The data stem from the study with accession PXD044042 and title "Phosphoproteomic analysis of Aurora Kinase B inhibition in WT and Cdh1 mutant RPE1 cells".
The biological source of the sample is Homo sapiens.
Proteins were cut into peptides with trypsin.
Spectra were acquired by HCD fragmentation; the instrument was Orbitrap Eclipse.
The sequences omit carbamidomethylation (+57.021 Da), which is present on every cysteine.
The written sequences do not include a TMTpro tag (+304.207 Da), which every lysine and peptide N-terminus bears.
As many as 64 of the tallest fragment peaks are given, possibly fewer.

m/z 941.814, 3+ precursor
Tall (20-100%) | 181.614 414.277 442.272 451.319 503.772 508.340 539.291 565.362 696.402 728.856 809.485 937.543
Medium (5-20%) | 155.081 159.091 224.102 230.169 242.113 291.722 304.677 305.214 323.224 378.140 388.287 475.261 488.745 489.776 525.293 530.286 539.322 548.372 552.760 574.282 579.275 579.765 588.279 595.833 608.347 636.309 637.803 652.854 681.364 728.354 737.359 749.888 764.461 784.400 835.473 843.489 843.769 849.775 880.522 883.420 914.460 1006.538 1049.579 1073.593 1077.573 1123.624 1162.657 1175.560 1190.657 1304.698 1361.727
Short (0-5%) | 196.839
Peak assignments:
- int(GP), 155.081
- W immonium, 159.091
- int(PGS-H2O), 224.102
- int(PGS), 242.113
- b3-H3PO4(2+), 304.677
- cleaved tag, 305.214
- int(PS[Phospho]L), 378.140
- a1, 414.277
- b1, 442.272
- y1, 451.319
- b7-H3PO4(2+), 475.261
- b8-H3PO4(2+), 503.772
- y2, 508.340
- b9-H3PO4(2+), 539.291
- b2, 539.322
- b8(2+), 552.760
- y3, 565.362
- b9-H2O(2+), 579.275
- b9-NH3(2+), 579.765
- b9(2+), 588.279
- b10-H3PO4(2+), 595.833
- b3-H3PO4, 608.347
- b10-NH3(2+), 636.309
- b11-H3PO4(2+), 652.854
- b12-H3PO4(2+), 681.364
- y4, 696.402
- y5, 809.485
- b5-H3PO4, 835.473
- y6, 880.522
- y7, 937.543
- b8-H3PO4, 1006.538
- b9-H3PO4, 1077.573
- y8, 1123.624
- b9, 1175.560
- b10-H3PO4, 1190.657
- b11-H3PO4, 1304.698
- b12-H3PO4, 1361.727
Likeliest peptide: HPS[Phospho]LNGGGALNGPGSWGALMGGK
ID confidence: high
Modified residues: phosphorylation on S3; Molecular formula: C108[13C]14H194N31[15N]4O37PS; Explained intensity: 69%; Backbone bonds with an ion: 12 of 22; From protein: Podocalyxin-like protein 2 (PODXL2, Q9NZ53); Position in protein: 568-590; Residues the ladder does not order: S3-G8, L10-S15